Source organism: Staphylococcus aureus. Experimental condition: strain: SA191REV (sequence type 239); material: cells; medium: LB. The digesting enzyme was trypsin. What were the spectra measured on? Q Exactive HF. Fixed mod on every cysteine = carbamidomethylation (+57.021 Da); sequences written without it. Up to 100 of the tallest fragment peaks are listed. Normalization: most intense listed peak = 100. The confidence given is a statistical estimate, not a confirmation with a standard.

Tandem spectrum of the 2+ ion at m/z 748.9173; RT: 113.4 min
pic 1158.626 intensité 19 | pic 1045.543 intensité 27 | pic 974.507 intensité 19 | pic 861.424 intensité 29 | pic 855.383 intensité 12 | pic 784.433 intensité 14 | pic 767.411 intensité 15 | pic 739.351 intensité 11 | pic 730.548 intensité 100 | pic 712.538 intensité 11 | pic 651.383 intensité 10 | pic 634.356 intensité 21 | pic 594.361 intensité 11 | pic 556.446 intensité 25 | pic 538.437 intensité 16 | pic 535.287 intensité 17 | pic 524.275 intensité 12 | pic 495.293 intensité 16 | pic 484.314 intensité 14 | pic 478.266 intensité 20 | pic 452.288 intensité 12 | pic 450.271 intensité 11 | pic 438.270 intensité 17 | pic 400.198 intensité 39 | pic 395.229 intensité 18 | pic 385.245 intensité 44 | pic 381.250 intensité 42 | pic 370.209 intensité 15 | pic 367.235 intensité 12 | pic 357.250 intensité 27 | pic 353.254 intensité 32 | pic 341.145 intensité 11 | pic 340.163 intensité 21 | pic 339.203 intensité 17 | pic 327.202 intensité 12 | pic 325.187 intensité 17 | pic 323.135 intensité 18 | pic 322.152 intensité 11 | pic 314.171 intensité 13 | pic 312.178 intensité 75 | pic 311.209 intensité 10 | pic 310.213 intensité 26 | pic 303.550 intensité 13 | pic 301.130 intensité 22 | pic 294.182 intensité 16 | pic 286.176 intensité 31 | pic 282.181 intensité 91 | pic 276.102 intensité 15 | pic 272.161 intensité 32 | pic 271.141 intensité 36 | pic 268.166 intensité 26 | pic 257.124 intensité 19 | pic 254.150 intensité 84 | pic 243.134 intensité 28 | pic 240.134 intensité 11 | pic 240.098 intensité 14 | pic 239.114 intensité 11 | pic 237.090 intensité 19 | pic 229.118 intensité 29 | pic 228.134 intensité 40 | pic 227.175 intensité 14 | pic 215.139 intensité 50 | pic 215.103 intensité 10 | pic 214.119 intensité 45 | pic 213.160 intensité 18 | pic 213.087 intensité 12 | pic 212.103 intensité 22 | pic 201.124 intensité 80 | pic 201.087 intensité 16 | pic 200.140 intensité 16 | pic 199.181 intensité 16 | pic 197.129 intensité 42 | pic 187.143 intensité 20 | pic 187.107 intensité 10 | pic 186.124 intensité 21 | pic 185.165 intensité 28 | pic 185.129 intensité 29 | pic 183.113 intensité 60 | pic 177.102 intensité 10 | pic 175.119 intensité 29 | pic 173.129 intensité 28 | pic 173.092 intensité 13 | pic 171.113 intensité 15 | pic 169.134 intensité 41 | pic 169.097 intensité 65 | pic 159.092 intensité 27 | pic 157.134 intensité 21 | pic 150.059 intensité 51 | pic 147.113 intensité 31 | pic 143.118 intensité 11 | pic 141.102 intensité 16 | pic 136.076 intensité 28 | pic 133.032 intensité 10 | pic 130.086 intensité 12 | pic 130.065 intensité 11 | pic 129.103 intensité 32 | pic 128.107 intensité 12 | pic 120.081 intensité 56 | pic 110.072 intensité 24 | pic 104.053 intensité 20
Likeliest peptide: AAPVLALSLSFDHR, leaning, 75%
Precursor neutral mass: 1495.820 Da
Annotation: 110.072 -> immonium H; 120.081 -> immonium F; 175.119 -> y1; 240.134 -> b3; 311.209 -> a4; 312.178 -> y2; 339.203 -> b4; 452.288 -> b5; 861.424 -> y7; 974.507 -> y8; 1045.543 -> y9; 1158.626 -> y10